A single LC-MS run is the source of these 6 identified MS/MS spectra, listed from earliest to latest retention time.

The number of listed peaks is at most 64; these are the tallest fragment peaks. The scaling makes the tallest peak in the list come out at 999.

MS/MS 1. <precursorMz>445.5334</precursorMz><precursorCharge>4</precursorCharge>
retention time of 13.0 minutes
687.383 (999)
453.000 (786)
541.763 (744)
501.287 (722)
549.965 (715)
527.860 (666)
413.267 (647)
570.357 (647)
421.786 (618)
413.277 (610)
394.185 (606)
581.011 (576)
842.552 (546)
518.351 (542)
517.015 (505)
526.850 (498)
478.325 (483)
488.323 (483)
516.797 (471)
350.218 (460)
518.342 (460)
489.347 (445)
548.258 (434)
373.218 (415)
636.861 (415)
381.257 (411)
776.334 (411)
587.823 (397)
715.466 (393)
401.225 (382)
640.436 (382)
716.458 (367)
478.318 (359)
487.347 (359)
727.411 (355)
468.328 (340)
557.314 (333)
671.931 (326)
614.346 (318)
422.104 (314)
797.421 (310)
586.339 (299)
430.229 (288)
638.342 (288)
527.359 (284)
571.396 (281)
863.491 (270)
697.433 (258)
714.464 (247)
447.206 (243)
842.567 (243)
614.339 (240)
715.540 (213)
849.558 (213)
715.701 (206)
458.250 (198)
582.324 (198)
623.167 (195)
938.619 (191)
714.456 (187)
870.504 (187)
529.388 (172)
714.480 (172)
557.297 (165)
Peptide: ARGGSKGIPLKNIKRLA
Probability correct: 90%
Chemical formula: C78H143N27O20
Matched intensity: 20%
Bond coverage: 6 of 16
Annotation: 413.267 = y7-17^2 | 421.786 = y7^2 | 478.325 = y8^2 | 518.342 = y9-17^2 | 526.850 = y9^2 | 557.314 = b6 | 586.339 = a7 | 614.339 = b7 | 697.433 = y6-17 | 714.464 = y6 | 727.411 = b8 | 842.552 = y7 | 938.619 = y8-17

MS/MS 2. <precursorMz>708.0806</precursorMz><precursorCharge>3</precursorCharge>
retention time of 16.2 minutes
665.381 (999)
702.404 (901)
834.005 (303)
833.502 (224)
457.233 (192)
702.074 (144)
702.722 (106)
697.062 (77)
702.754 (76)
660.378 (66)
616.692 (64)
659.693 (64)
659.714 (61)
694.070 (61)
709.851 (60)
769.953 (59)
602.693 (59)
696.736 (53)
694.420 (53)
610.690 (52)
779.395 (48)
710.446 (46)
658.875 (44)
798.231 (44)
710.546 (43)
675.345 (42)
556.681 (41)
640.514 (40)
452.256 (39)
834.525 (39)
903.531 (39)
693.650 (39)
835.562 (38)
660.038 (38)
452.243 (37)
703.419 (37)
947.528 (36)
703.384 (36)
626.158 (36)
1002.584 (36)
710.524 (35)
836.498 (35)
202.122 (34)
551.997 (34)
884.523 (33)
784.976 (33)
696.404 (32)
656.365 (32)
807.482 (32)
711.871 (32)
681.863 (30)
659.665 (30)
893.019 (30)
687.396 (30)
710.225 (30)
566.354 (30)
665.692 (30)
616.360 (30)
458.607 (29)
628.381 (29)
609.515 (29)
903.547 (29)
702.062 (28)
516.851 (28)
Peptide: NWRPPQPVKGRVVRASFK
Probability correct: 90%
Chemical formula: C97H156N32O22
Matched intensity: 38%
Bond coverage: 5 of 17
Annotation: 452.256 = y4 | 457.233 = b3 | 658.875 = b11^2 | 702.074 = parent-18^3 | 702.404 = parent-17^3 | 779.395 = b6 | 784.976 = y14^2 | 833.502 = y15^2 | 834.005 = y15^2 iso1 | 1002.584 = y9-17

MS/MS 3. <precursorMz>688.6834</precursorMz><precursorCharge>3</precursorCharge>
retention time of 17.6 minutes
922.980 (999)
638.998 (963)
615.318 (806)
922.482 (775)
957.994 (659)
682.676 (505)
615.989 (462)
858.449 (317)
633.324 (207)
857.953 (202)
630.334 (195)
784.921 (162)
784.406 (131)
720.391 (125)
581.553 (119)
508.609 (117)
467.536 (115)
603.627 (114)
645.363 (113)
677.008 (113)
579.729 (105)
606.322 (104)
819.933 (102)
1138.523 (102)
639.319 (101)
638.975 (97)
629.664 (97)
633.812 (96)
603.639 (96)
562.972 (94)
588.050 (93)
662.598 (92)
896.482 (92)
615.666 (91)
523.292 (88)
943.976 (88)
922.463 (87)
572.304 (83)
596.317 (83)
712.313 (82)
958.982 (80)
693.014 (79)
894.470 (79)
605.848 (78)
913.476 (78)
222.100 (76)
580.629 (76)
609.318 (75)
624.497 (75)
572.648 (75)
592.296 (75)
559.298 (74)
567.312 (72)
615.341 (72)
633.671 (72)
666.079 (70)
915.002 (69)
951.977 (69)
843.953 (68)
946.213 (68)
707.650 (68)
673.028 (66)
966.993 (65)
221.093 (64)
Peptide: QIRQGNTKQRIDEFEAM
Probability correct: 90%
Chemical formula: C86H142N28O29S
Matched intensity: 37%
Bond coverage: 7 of 16
Annotation: 221.093 = y2 | 605.848 = b10^2 | 633.812 = y10^2 | 682.676 = parent-18^3 | 784.406 = b13^2 | 857.953 = b14^2 | 858.449 = b14^2 iso1 | 913.476 = b15-18^2 | 922.482 = b15^2 | 922.980 = b15^2 iso1 | 957.994 = b16^2 | 1138.523 = y9

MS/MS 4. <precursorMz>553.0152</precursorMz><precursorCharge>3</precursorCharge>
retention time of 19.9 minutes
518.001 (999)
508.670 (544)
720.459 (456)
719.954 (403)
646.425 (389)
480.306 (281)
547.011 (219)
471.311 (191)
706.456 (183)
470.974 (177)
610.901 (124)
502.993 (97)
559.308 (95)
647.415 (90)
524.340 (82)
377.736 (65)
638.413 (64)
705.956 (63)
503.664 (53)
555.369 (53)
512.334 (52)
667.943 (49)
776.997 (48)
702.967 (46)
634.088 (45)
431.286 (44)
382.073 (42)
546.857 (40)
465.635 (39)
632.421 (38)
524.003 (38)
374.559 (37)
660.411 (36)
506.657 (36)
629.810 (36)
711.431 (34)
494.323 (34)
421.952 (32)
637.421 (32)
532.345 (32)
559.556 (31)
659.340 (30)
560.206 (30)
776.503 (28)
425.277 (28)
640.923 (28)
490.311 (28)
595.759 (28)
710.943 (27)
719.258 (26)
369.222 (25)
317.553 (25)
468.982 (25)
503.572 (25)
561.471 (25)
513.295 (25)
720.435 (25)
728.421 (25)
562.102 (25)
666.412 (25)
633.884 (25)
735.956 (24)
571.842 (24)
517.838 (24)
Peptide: VARLSARPKIKAFLS
Probability correct: 99%
Chemical formula: C76H133N23O18
Matched intensity: 32%
Bond coverage: 7 of 14
Annotation: 369.222 = b7-17^2 | 377.736 = b7^2 | 490.311 = b9^2 | 546.857 = b10^2 | 547.011 = parent-18^3 | 610.901 = b11^2 | 637.421 = b12-18^2 | 646.425 = b12^2 | 660.411 = y6-18 | 710.943 = b13-18^2 | 711.431 = b13-17^2 | 719.954 = b13^2 | 720.459 = b13^2 iso1 | 776.503 = b14^2

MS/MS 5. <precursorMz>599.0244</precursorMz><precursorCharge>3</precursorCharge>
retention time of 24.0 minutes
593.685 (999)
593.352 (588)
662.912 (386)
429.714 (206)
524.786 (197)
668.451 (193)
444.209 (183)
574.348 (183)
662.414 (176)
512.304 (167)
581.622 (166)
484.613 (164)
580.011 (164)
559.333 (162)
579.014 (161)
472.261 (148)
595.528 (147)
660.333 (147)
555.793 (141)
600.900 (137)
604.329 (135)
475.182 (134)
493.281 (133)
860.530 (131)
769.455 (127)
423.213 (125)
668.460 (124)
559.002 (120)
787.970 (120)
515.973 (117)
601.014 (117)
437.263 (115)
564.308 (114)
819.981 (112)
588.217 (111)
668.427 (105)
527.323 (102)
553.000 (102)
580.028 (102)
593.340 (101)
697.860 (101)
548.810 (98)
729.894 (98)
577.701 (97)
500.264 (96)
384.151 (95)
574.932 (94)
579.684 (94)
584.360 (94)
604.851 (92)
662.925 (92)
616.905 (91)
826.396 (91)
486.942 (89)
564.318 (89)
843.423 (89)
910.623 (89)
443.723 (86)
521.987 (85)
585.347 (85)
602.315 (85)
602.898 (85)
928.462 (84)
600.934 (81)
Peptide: RTVDREELKPIRLLG
Probability correct: 99%
Chemical formula: C78H139N25O23
Matched intensity: 32%
Bond coverage: 8 of 14
Annotation: 443.723 = b7^2 | 500.264 = b8^2 | 555.793 = b9-17^2 | 564.308 = b9^2 | 584.360 = y10^2 | 593.352 = parent-17^3 | 593.685 = parent-17^3 iso1 | 604.329 = b10-17^2 | 662.414 = y11^2 | 668.451 = y6 | 769.455 = y13^2 | 819.981 = y14^2 | 860.530 = b14^2

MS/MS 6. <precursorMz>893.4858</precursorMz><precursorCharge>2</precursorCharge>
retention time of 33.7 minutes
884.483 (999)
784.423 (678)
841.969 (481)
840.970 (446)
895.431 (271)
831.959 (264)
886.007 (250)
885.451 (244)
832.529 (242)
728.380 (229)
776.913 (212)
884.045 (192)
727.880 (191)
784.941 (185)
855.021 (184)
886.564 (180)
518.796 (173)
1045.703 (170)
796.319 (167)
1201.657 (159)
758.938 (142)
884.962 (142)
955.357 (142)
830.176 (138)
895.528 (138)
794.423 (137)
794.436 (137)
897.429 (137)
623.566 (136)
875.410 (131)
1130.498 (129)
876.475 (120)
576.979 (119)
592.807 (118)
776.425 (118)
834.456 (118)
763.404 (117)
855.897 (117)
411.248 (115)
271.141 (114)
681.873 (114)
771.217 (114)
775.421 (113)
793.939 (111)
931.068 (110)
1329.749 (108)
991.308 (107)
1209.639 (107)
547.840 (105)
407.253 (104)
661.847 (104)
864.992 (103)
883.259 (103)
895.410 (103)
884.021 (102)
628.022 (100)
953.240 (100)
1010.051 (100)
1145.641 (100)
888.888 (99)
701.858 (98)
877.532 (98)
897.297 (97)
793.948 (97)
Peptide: QAAWKEARASLQNLLS
Probability correct: 90%
Chemical formula: C78H128N24O24
Matched intensity: 32%
Bond coverage: 7 of 15
Annotation: 271.141 = b3 | 727.880 = b13^2 | 728.380 = b13^2 iso1 | 775.421 = b14-18^2 | 784.423 = b14^2 | 793.939 = y14^2 | 794.436 = y14^2 iso1 | 831.959 = b15-18^2 | 840.970 = b15^2 | 884.483 = parent-18^2 | 1201.657 = y11 | 1329.749 = y12

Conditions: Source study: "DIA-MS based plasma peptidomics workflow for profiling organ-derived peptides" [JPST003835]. Organism(s): Mus musculus. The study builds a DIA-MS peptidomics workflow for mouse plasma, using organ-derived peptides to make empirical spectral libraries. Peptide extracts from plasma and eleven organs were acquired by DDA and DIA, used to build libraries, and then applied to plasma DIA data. Prep note: protease digestion skipped. Analysis was carried out on timsTOF HT.